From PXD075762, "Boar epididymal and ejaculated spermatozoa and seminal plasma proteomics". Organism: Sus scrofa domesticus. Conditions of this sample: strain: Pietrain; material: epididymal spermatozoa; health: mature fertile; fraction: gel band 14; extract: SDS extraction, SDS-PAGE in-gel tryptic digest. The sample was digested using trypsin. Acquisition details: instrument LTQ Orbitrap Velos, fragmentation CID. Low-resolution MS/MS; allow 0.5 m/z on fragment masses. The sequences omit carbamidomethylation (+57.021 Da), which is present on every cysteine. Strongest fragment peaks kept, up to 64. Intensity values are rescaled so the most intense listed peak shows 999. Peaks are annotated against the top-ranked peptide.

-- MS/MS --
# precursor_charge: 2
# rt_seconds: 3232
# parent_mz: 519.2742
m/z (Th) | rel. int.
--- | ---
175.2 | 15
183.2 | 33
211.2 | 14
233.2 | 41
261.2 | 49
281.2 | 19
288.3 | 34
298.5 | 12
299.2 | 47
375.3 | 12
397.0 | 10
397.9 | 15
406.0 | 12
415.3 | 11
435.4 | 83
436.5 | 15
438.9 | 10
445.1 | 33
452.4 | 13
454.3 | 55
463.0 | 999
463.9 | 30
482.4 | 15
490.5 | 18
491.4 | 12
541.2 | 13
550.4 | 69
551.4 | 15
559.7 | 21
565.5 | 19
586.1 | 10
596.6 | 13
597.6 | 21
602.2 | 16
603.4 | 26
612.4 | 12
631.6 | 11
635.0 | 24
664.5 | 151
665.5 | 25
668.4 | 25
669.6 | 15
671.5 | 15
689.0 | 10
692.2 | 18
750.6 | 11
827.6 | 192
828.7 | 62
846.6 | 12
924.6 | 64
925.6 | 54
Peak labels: 288.3 is y2 +LR | 435.4 is y3 +F | 550.4 is y4 +D | 664.5 is y5 +N | 827.6 is y6 +Y | 924.6 is y7 +P | 463.0 is y7++ | 603.4 is b5 | 183.2 is a2 | 436.5 is y3 13C | 551.4 is y4 13C | 665.5 is y5 13C | 828.7 is y6 13C
Call: IPYNDFLR
How sure: almost certain
Alternative assignments: none in contention
Mods: none
Molecular formula: C49H72N12O13
Precursor error: -0.3 ppm
Explained intensity: 70%
Cleavages seen: 6 of 7
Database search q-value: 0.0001
Neutral mass: 1036.534 Da
Order not fixed by the main ion series: L7-R8